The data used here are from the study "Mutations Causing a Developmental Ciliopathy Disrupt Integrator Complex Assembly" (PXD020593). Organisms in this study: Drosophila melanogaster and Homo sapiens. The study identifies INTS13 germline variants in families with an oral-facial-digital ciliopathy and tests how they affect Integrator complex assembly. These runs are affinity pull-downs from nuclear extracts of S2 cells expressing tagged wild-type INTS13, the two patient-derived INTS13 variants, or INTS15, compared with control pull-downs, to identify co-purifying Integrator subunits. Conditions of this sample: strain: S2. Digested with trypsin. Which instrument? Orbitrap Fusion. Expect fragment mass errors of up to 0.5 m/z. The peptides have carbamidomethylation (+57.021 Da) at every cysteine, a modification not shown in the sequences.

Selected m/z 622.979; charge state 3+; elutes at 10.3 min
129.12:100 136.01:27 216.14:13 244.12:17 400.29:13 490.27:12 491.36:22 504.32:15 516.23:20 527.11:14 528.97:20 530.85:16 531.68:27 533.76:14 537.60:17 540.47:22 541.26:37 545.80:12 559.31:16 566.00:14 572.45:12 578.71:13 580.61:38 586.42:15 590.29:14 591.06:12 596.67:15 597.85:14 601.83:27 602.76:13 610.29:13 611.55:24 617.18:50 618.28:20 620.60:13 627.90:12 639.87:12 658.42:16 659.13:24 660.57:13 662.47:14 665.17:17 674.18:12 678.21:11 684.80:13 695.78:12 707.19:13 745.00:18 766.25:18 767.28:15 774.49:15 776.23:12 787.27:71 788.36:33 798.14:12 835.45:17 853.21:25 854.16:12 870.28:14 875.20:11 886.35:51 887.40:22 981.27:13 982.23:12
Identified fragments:
y_2	244.12
y_3	400.29
y_6	787.27
y_7	886.35
y_10++	601.83
b_5	665.17
b_6	766.25
b_7	853.21
b_8	981.27
b_8++	491.36
b_9++	541.26
y_1-H2O	129.12
b_9-H2O++	531.68
precursor-H2O+++	617.18
Imm-Y	136.01
y_6 13C	788.36
b_7 13C	854.16
y_7 13C	887.40
Candidate sequences:
1. YSREETSKVEEERPK [very high]
Elemental formula: C78H127N23O30; Backbone bonds with an ion: 7 of 14; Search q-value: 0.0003; From protein: Eukaryotic initiation factor 4B (eIF4B, Q7PLL3); Species: Drosophila melanogaster; Order not shown by the fragments: Y1-E5, P14-K15